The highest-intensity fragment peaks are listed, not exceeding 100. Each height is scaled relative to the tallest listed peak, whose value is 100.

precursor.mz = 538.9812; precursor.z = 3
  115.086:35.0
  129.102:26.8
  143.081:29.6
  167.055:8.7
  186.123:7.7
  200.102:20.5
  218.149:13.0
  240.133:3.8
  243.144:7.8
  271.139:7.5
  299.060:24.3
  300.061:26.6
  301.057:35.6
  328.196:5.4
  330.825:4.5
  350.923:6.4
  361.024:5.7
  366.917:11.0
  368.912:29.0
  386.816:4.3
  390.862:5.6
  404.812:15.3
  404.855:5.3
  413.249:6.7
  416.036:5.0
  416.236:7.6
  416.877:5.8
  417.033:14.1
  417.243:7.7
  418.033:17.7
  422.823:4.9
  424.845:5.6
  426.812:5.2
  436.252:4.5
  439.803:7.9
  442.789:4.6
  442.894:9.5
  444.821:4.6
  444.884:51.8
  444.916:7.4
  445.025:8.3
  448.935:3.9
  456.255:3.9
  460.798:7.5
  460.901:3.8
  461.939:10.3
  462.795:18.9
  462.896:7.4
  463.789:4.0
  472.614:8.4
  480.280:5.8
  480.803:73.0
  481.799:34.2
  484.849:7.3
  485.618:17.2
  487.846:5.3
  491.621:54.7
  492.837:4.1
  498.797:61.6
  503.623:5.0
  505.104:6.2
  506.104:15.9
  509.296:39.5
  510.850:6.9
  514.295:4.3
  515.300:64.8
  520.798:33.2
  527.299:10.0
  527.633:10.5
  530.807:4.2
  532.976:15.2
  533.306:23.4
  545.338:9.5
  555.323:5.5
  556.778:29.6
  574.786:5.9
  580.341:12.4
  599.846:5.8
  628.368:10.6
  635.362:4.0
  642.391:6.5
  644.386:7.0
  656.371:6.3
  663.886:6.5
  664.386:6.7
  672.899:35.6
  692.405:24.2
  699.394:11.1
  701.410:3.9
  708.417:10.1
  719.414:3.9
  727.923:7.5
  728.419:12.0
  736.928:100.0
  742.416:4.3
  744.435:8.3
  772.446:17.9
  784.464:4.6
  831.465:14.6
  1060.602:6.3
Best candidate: AAGAGKVTKSAQKAQKA
Conf.: 99%
Chemical formula: C68H123N23O22
Monoisotopic mass: 1613.9213 Da
Precursor error: +0.3 ppm
Precursor neutral mass: 1613.922 Da
Residues the ladder does not order: A11-Q12, K16-A17
Fragment assignments: 115.086 -> a2 | 143.081 -> b2 | 200.102 -> b3 | 218.149 -> y2 | 243.144 -> a4 | 271.139 -> b4 | 328.196 -> y3-H2O | 416.236 -> y8++ | 417.243 -> y4 | 436.252 -> b10++ | 456.255 -> b6 | 472.614 -> y14+++ | 480.280 -> y9++ | 491.621 -> y15+++ | 515.300 -> y16+++ | 530.807 -> y10++ | 532.976 -> p-H2O+++ | 533.306 -> p-NH3+++ | 545.338 -> y5 | 555.323 -> b7 | 580.341 -> y11++ | 599.846 -> b13++ | 635.362 -> b14++ | 644.386 -> y12++ | 656.371 -> b8 | 664.386 -> y13-NH3++ | 672.899 -> y13++ | 699.394 -> b15++ | 708.417 -> y14++ | 727.923 -> y15-H2O++ | 728.419 -> y15-NH3++ | 736.928 -> y15++ | 744.435 -> y7 | 772.446 -> y16++ | 784.464 -> b9 | 831.465 -> y8 | 1060.602 -> y10

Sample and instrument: Organism of origin: Homo sapiens. No enzymatic digestion preceded the measurement of these peptides. Spectra were acquired by HCD fragmentation; the instrument was LTQ Orbitrap.